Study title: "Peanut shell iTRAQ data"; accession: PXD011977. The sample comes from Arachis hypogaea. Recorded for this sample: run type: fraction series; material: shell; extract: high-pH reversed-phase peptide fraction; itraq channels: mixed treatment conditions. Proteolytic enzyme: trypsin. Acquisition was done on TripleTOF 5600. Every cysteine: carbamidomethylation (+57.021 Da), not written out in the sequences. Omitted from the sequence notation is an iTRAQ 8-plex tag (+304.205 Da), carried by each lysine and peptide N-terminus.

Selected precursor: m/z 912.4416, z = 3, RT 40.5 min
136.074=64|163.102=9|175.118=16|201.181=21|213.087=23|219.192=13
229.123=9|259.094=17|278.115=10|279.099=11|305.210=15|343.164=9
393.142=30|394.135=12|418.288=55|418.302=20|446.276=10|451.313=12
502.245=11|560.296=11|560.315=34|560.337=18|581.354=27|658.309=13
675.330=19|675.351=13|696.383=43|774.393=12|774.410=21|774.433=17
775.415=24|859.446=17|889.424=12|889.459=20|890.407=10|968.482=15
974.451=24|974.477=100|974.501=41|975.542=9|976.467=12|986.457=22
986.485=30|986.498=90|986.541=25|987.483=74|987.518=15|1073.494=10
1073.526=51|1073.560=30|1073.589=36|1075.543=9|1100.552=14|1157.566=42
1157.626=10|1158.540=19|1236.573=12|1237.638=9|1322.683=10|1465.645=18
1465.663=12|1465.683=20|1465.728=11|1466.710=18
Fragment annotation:
mz,ion
136.074,imm Y
175.118,y1
305.210,cleaved tag
343.164,int NDL
393.142,int YND
418.302,b1
446.276,y4
560.315,y5
581.354,b2
658.309,y6-NH3
675.351,y6
696.383,b3
774.410,y7
859.446,b4
889.424,y8
968.482,y9-H2O
974.477,b5
986.485,y9
1073.560,b6
1100.552,y10
1157.566,y11
1465.683,b9
Candidates:
* IYDYDVYNDLGNPDVDNSLAR (0.99)
Theoretical neutral mass: 2734.3029 Da | Explained intensity: 41%